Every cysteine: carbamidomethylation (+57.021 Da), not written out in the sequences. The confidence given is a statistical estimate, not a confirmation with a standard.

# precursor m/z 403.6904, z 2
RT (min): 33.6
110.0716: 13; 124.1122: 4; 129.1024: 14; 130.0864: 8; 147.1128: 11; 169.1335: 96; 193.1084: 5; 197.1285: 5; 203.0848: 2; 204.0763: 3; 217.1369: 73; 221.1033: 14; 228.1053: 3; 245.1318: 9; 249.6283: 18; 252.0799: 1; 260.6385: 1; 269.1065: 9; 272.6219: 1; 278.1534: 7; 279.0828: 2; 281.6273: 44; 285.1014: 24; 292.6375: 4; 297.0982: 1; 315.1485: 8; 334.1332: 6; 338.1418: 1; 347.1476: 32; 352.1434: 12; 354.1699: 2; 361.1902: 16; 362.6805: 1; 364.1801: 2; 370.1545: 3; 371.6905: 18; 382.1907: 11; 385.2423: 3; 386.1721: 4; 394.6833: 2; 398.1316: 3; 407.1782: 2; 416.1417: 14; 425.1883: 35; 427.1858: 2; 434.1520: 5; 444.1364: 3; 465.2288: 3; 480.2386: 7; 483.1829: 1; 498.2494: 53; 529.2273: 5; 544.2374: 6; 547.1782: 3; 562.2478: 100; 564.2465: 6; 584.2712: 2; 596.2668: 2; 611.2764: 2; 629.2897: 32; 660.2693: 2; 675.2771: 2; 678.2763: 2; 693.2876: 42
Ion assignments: 147.1128 y(1); 278.1534 y(2); 425.1883 y(3); 562.2478 y(4); 281.6273 y(4)²⁺; 693.2876 y(5); 347.1476 y(5)²⁺; 245.1318 b(2); 382.1907 b(3); 529.2273 b(4); 660.2693 b(5); 129.1024 y(1)-H2O; 130.0864 y(1)-NH3; 361.1902 y(3)-CH4SO; 407.1782 y(3)-H2O; 498.2494 y(4)-CH4SO; 544.2374 y(4)-H2O; 249.6283 y(4)-CH4SO²⁺; 629.2897 y(5)-CH4SO; 315.1485 y(5)-CH4SO²⁺; 364.1801 b(3)-H2O; 465.2288 b(4)-CH4SO; 596.2668 b(5)-CH4SO; 217.1369 a(2); 371.6905 precursor-CH4SO²⁺; 394.6833 precursor-H2O²⁺; 269.1065 internal-MH; 279.0828 internal-M(ox)M; 285.1014 internal-HM(ox); 416.1417 internal-MHM(ox); 110.0716 imm. H
Hits: {"LMHM(ox)MK": "99%"}
Modified residues: oxidation on M4
Calculated monoisotopic mass: 805.3649 Da
Cleavages seen: 5 of 5
Source protein: RUN and FYVE domain-containing protein 1 (RUFY1, Q96T51)
Measured neutral mass: 805.366 Da

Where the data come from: Sample species: Homo sapiens. The experiment used HCD for fragmentation.